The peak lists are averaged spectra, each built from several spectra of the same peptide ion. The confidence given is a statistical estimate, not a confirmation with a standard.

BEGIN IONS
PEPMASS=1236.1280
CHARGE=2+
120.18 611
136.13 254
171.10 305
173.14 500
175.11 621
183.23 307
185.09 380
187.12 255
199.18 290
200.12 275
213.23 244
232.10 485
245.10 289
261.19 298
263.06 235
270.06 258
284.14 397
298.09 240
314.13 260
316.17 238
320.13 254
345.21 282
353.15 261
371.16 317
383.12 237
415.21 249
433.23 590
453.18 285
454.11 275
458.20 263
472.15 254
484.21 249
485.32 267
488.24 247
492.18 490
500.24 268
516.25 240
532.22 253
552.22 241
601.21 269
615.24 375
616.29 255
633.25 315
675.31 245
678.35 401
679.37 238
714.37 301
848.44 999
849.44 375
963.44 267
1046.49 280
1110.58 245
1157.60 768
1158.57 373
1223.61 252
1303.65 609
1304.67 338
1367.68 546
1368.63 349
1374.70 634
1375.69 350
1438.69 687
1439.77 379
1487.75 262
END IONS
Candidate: TVLGFDVTSIAGSLM(+15.99)DGLGEFLGR
ID confidence: 0.99
Competing matches: none
Modified residues: oxidation on M15
Formula: C109H175N27O36S
Matched intensity: 44%
Bond coverage: 14 of 23
Residues the ladder does not order: T1-L3, F5-D6, V7-I10, G12-S13, G17-L18, G19-E20
Labelled peaks: 175.11 -> y1, 232.10 -> y2, 345.21 -> y3, 492.18 -> y4, 678.35 -> y6, 848.44 -> y8, 963.44 -> y9, 1110.58 -> y10, 1223.61 -> y11, 1367.68 -> y13, 1438.69 -> y14, 314.13 -> b3, 371.16 -> b4, 633.25 -> b6, 675.31 -> y13-H2O²⁺, 353.15 -> b4-H2O, 500.24 -> b5-H2O, 615.24 -> b6-H2O, 714.37 -> b7-H2O, 173.14 -> a2, 120.18 -> immonium F, 849.44 -> y8 13C, 1368.63 -> y13 13C, 1439.77 -> y14 13C

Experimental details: Species of origin: Zea mays. The spectra were recorded with HCD fragmentation. Fragment m/z values are accurate only to about 0.5.